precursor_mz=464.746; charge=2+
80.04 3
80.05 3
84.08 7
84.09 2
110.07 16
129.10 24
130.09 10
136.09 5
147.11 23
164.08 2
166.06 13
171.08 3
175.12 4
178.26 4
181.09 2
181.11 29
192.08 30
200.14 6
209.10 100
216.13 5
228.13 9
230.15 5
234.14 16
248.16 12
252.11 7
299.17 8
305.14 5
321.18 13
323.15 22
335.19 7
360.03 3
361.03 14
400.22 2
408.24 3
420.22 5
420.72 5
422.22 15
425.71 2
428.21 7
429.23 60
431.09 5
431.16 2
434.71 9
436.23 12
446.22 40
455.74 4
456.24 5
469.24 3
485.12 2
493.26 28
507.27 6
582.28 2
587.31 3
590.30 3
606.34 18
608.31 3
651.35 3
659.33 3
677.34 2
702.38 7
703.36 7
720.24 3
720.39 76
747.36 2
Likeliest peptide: AHNIATSSK, probability 99%
PTMs: none | Molecular formula: C38H65N13O14 | Theoretical neutral mass: 927.4774 Da | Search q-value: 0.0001 | Order taken from the database: none
Fragment annotation: 209.10 (b(2)) | 720.39 (y(7)) | 429.23 (y(8)++) | 181.11 (a(2)) | 493.26 (y(5)) | 129.10 (y(1)-H2O) | 147.11 (y(1)) | 323.15 (b(3)) | 606.34 (y(6)) | 110.07 (imm H) | 234.14 (y(2)) | 422.22 (y(4)) | 321.18 (y(3)) | 436.23 (b(4)) | 130.09 (y(1)-NH3) | 228.13 (internal NI) | 299.17 (internal NIA) | 702.38 (y(7)-H2O) | 84.08 (imm K-NH3) | 252.11 (internal HN) | 703.36 (y(7)-NH3) | 200.14 (internal NI-CO) | 507.27 (b(5)) | 420.22 (y(8)-H2O++) | 216.13 (y(2)-H2O) | 305.14 (b(3)-H2O) | 420.72 (y(8)-NH3++) | 455.74 (p-H2O++) | 408.24 (a(4)) | 590.30 (b(6)-H2O) | 608.31 (b(6)) | 400.22 (internal NIAT) | 677.34 (b(7)-H2O)

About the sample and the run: Experimental condition: organism: Saccharomyces cerevisiae. Proteolytic enzyme: trypsin. For these spectra the fragmentation method was HCD.